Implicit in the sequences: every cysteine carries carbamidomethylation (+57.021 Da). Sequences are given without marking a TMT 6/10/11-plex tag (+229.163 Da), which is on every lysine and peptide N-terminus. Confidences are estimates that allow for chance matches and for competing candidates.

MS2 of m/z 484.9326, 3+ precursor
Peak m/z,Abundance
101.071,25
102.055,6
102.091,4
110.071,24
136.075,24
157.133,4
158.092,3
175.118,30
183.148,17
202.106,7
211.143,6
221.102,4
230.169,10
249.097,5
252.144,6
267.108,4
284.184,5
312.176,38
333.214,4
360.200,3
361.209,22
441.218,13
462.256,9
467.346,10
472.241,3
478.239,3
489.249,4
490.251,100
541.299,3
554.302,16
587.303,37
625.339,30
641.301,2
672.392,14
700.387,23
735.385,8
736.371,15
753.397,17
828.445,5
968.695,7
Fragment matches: y1 +R 175.118 | y2 +H 312.176 | y3 +E 441.218 | y4 +L 554.302 | y5 +A 625.339 | y6 +Q 753.397 | b1 +M 361.209 | b2 +E 490.251 | b3 +P 587.303 | b4 +L 700.387 | b5 +Q 828.445 | y1-NH3 158.092 | y6-H2O 735.385 | y6-NH3 736.371 | b2-H2O 472.241 | a1 333.214 | a2 462.256 | a4 672.392 | int(PL-CO) 183.148 | int(PL) 211.143 | int(EH-H2O) 249.097 | int(EH) 267.108 | imm. Q 101.071 | imm. E 102.055 | imm. H 110.071 | whole tag 230.169
Ranking:
* MEPLQALEHR (very strong, 99%)
PTMs: only the fixed ones
Elemental formula: C60[13C]4H106N17[15N]O18S
Calculated mass: 1451.7758 Da
Intensity explained: 85%
Bonds covered: 9 of 9
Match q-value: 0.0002
Source protein: sphingolipid C(9)-methyltransferase (NEMVEDRAFT_v1g168568, A7SB91)
Protein positions: 128-137
Species: Nematostella vectensis
Measured neutral mass: 1451.776 Da
Residues the ladder does not order: none

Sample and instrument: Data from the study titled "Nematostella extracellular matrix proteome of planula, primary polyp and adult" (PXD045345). The biological source of the sample is Nematostella vectensis. The digestion used trypsin. Instrument = Q Exactive.